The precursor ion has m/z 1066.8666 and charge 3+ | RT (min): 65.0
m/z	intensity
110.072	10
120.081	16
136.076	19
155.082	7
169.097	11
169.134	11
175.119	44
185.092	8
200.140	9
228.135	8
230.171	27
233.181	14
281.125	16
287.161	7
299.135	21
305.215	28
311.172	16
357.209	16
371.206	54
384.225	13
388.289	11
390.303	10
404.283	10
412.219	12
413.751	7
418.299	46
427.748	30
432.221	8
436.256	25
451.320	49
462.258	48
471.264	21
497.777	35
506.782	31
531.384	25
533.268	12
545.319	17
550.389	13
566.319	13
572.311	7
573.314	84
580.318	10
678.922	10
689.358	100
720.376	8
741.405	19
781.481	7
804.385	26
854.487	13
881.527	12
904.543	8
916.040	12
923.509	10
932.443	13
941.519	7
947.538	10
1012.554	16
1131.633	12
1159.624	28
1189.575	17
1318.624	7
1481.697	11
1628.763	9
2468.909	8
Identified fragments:
110.07,imm. H
120.08,imm. F
136.08,imm. Y
169.10,PA internal
175.12,y1
185.09,PS internal
200.14,NI-CO internal
228.14,NI internal
281.13,PSN-H2O internal
287.16,b2++
299.14,PSN internal
305.22,tag ion
371.21,b4++
412.22,PSNI internal
427.75,b5++
432.22,y4
436.26,b1
462.26,b6-H2O++
471.26,b6++
497.78,b7-H2O++
506.78,b7++
533.27,y5
545.32,a2
573.31,b2
580.32,b8++
689.36,y7
720.38,b11-H2O++
741.41,b4
804.39,y8
854.49,b5
923.51,b6-H2O
932.44,y9
941.52,b6
1012.55,b7
1131.63,a8
1159.62,b8
1189.58,y12
1318.62,y13
1481.70,y14
1628.76,y15
Assignment: [+304.2071]-MHPALSAFPSNIFYEGSLQN[+0.9840]GVTAADR
Assignment confidence: 99%
Chemical formula: C136[13C]7H217N35[15N]2O44S
Error: +0.1 ppm
Taxon: Homo sapiens
Measured neutral mass: 3197.578 Da

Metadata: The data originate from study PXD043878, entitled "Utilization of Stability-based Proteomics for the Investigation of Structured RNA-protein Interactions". The sample originates from Homo sapiens. Experimental condition: strain: LNCaP; material: nuclear lysate. Digestion: trypsin. Acquisition: HCD on Orbitrap Exploris 480.